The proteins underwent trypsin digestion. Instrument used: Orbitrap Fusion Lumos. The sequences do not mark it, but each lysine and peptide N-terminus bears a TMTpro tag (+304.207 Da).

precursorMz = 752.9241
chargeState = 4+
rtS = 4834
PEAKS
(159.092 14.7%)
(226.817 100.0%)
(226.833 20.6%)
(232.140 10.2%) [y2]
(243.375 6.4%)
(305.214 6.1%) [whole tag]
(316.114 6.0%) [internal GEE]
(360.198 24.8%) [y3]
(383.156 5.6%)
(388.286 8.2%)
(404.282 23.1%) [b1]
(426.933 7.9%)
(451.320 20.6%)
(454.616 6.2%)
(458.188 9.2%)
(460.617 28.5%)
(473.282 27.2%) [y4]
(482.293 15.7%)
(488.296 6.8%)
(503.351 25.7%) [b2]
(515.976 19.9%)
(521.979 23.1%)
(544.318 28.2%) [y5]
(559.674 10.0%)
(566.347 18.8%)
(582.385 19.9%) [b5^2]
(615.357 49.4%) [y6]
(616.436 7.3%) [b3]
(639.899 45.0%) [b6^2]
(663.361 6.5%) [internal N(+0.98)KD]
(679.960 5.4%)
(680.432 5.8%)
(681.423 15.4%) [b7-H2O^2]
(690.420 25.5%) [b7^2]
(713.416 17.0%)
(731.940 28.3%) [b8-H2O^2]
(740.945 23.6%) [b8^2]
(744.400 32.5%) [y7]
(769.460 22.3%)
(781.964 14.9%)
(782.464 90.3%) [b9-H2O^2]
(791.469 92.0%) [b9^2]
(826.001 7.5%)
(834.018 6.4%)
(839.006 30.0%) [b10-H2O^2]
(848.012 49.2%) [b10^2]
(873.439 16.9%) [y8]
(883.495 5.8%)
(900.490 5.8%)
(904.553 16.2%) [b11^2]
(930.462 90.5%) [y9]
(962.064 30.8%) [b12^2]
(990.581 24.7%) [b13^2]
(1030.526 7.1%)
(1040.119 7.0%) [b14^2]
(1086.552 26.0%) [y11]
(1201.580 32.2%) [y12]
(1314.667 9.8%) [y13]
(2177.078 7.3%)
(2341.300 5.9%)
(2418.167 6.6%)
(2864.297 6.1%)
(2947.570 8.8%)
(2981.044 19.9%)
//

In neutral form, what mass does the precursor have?
3007.667 Da, calculated as (m/z − 1.00728) × 4.

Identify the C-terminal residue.
Arginine (R).

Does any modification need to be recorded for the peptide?
Yes, this peptide carries deamidation on N4.

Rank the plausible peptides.
VVIN(+0.98)KDTTTIIDGVGEEAAIQGR
Confidence in the match: 0.99

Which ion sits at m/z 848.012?
The ion b10^2 accounts for m/z 848.012: the first 10 residues (VVINKDTTTI), charge 2+.

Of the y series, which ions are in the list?
y2, y3, y4, y5, y6, y7, y8, y9, y11, y12 and y13.

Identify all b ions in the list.
b1, b2, b3, b5, b6, b7, b8, b9, b10, b11, b12, b13 and b14.

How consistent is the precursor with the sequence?
The m/z should be 752.9244 in theory, so the error is -0.5 ppm.